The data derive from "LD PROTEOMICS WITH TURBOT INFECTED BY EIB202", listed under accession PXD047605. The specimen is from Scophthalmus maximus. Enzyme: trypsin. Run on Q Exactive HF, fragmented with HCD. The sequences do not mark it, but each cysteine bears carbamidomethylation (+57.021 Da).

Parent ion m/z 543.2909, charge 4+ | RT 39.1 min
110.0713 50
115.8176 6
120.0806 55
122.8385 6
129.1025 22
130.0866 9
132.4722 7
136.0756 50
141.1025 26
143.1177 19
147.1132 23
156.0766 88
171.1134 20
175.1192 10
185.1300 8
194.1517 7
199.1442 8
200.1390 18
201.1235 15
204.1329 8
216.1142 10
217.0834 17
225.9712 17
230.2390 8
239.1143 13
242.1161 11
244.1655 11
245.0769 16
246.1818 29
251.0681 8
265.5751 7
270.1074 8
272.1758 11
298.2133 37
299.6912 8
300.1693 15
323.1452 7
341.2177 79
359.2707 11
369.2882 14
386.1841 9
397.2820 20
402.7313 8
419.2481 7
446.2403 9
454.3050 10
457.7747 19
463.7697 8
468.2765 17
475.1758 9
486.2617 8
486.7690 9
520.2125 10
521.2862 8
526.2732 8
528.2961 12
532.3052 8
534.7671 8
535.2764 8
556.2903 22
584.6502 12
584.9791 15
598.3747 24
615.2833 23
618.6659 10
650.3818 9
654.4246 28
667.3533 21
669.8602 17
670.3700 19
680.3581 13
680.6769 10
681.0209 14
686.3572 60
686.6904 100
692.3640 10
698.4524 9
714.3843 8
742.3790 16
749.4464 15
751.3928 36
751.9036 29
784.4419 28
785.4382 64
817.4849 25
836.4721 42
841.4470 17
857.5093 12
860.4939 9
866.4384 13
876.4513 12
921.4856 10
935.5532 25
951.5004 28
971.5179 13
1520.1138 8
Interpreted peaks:
110.0713	imm H
120.0806	imm F
136.0756	imm Y
143.1177	a2
156.0766	y1
171.1134	b2
300.1693	b3-H2O
386.1841	internal-FTH
468.2765	y8++
528.2961	a5
532.3052	y9++
556.2903	b5
584.6502	y15+++
584.9791	y15+++ M+1
650.3818	y5
667.3533	y17+++
669.8602	y12++
686.3572	y18+++
686.6904	y18+++ M+1
742.3790	y13-H2O++
749.4464	y6
751.3928	y13++
836.4721	y7
876.4513	y15++
935.5532	y8
Top candidate: LGFTHLYSSTQVSVRPLQH
How sure: 98%
Molecular formula: C98H152N28O28
Calculated mass: 2169.1331 Da
Error: +0.6 ppm
From protein: Dolichyl-diphosphooligosaccharide--protein glycosyltransferase 48 kDa subunit (ddost, A0A2U9BYS6)
Protein positions: 407-425
Taxon: Scophthalmus maximus
Observed mass: 2169.134 Da